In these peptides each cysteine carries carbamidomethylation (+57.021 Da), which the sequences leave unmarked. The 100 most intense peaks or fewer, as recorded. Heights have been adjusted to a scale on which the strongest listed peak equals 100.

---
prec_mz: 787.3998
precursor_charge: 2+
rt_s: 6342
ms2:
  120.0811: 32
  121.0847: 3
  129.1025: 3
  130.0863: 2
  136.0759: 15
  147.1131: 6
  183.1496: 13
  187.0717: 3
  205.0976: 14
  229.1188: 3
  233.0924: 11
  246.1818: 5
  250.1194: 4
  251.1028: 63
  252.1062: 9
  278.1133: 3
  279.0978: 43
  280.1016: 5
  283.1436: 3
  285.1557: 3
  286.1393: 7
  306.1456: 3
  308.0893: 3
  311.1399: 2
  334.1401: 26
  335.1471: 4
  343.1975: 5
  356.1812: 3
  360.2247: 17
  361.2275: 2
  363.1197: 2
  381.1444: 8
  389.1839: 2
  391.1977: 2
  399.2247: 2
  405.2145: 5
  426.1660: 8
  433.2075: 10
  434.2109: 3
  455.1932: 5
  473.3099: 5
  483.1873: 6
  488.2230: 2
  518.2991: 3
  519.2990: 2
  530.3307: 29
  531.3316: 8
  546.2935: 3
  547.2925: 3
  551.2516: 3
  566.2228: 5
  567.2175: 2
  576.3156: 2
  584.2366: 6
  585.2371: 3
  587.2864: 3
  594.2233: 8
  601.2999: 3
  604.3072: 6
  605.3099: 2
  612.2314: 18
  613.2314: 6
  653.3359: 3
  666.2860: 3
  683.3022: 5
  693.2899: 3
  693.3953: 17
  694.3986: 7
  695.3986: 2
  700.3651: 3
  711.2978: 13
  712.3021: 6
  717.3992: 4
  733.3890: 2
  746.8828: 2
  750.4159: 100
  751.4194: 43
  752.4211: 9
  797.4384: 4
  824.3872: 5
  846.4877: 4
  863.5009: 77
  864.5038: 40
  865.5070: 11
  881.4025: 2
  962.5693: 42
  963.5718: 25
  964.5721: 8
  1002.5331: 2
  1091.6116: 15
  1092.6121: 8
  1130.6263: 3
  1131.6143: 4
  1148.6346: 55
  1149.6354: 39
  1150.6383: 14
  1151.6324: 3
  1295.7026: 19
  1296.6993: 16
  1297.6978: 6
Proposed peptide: N(deam)YFGEVLGYGLNVK
Match probability: 0.99
Competing matches: n/a
Elemental formula: C74H108N16O22
Calculated monoisotopic mass: 1572.7824 Da
Explained intensity: 89%
Cleavages seen: 12 of 13
Order not fixed by the main ion series: N1-Y2
Peak annotations:
- y7, 750.4159
- y8, 863.5009
- a2, 251.1028
- y11, 1148.6346
- y7 isotope, 751.4194
- b2, 279.0978
- y9, 962.5693
- y8 isotope, 864.5038
- y11 isotope, 1149.6354
- imm(F), 120.0811
- y5, 530.3307
- internal-FGE, 334.1401
- y9 isotope, 963.5718
- y12, 1295.7026
- b5, 612.2314
- y6, 693.3953
- y3, 360.2247
- y12 isotope, 1296.6993
- imm(Y), 136.0759
- y10, 1091.6116
- internal-FG, 205.0976
- y11 2nd isotope, 1150.6383
- b6, 711.2978
- y8 2nd isotope, 865.5070
- internal-FGEV, 433.2075
- y7 2nd isotope, 752.4211
- a2 isotope, 252.1062
- b5-H2O, 594.2233
- y10 isotope, 1092.6121
- b3, 426.1660
- y9 2nd isotope, 964.5721
- y5 isotope, 531.3316
- y6 isotope, 694.3986
- internal-GEV, 286.1393
- b5 isotope, 613.2314
- y1, 147.1131
- a5, 584.2366
- y12 2nd isotope, 1297.6978
- b4, 483.1873
- b6 isotope, 712.3021
- y3-NH3, 343.1975
- y4, 473.3099
- a6, 683.3022
- a4, 455.1932
- b2 isotope, 280.1016
- b7, 824.3872
- y2, 246.1818
- internal-FGE isotope, 335.1471
- y11-NH3, 1131.6143
- y1-H2O, 129.1025
- internal-EV, 229.1188
- internal-GYG, 278.1133
- a5 isotope, 585.2371
- b6-H2O, 693.2899
- y11-H2O, 1130.6263
- y11 3rd isotope, 1151.6324
- internal-FGEV isotope, 434.2109
- internal-GE, 187.0717
- internal-GLN, 285.1557
- internal-YF-CO, 283.1436
- imm(F) isotope, 121.0847
- y1-NH3, 130.0863
- y7-NH3, 733.3890
- internal-GEVL, 399.2247
- y3 isotope, 361.2275
- internal-LGYG, 391.1977
- y6 2nd isotope, 695.3986
- internal-YF, 311.1399
- b8, 881.4025

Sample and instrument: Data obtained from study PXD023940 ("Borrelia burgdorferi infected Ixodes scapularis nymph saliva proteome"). The sample: organism: Ixodes scapularis; material: saliva. Protein cleavage by trypsin. Recorded on Q Exactive.